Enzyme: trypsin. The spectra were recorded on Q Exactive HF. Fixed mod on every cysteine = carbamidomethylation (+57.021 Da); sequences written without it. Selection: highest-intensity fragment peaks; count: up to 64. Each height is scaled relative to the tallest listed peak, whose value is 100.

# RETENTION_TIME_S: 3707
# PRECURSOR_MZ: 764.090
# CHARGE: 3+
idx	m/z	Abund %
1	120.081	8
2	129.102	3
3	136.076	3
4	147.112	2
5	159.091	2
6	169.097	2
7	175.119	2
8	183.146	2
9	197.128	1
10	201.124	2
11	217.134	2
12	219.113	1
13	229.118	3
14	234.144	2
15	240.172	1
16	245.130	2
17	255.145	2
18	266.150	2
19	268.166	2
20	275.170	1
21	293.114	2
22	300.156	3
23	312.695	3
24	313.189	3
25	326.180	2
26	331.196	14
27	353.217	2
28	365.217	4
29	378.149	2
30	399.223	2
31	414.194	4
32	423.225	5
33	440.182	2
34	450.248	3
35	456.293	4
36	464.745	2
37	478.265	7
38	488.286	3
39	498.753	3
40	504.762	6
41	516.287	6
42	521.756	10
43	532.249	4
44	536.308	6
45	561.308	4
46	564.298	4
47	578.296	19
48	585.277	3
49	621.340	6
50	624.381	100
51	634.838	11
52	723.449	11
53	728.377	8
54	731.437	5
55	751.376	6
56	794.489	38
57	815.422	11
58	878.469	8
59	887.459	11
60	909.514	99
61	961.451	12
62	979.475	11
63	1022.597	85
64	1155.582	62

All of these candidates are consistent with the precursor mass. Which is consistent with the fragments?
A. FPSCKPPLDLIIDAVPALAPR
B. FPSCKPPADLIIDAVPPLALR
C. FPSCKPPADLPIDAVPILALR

The answer is FPSCKPPLDLIIDAVPALAPR, option A. b and y ions matched in the spectrum: 13 for A, 2 for B and 2 for C.

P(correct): 99%
Explained peaks: 120.081: imm(F), 169.097: internal PA, 175.119: y1, 197.128: internal VP, 201.124: internal LD-CO, 217.134: a2, 229.118: internal LD, 245.130: b2, 255.145: y2-NH3, 268.166: internal AVP, 300.156: internal IDA, 312.695: y6^2, 326.180: y3-NH3, 353.217: internal PALA, 399.223: internal IDAV, 423.225: internal PPLD, 456.293: y4, 521.756: b9^2, 536.308: internal PPLDL, 578.296: b10^2, 624.381: y6, 634.838: b11^2, 723.449: y7, 794.489: y8, 909.514: y9, 1022.597: y10, 1155.582: b10